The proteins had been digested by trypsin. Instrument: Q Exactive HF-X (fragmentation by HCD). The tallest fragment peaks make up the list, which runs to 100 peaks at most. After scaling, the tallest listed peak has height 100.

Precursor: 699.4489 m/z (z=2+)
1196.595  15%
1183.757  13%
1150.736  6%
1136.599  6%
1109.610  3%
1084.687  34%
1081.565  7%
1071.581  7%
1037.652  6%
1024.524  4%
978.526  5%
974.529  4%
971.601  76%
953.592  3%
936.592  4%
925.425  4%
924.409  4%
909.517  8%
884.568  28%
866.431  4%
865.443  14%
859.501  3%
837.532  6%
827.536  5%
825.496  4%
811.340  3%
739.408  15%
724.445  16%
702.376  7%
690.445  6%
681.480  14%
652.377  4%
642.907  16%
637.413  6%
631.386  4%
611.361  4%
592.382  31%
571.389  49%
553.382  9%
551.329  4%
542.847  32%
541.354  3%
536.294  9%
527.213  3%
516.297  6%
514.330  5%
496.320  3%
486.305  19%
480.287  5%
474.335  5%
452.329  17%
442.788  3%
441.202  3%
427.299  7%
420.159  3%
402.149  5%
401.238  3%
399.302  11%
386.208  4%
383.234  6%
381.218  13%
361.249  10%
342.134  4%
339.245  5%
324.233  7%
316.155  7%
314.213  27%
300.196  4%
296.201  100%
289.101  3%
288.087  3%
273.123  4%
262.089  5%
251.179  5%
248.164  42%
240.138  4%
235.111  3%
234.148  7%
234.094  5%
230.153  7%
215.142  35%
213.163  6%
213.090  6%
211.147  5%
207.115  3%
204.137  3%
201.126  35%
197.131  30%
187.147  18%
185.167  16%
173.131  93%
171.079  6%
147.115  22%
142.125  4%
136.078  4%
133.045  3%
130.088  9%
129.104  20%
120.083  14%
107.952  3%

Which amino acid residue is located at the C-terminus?
Lysine, K.

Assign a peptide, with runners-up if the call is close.
LTVISGQKPLITK
Confidence in the match: firm
Not ruled out: none

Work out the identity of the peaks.
129.104 y1-H2O | 130.088 y1-NH3 | 147.115 y1 | 173.131 int(TV-CO) | 185.167 int(VI-CO) | 187.147 a2 | 197.131 b2-H2O | 201.126 int(TV) | 211.147 int(PL) | 213.163 int(VI) | 215.142 b2 | 230.153 y2-H2O | 248.164 y2 | 273.123 int(SGQ) | 296.201 b3-H2O | 300.196 int(VIS) | 314.213 b3 | 324.233 int(PLI) | 339.245 int(KPL) | 361.249 y3 | 386.208 int(ISGQ) | 399.302 a4 | 427.299 b4 | 442.788 y8++ | 452.329 int(KPLI) | 474.335 y4 | 486.305 y9++ | 496.320 b5-H2O | 514.330 b5 | 542.847 y10++ | 553.382 y5-H2O | 571.389 y5 | 592.382 y11++ | 642.907 y12++ | 681.480 y6-H2O | 690.445 p-H2O++ | 884.568 y8 | 953.592 y9-H2O | 971.601 y9 | 1037.652 b10 | 1084.687 y10 | 1150.736 b11 | 1183.757 y11

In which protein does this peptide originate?
Large ribosomal subunit protein uL5 (rplE, A0A2R7ZU81, Carnobacterium divergens), residues 57 to 69.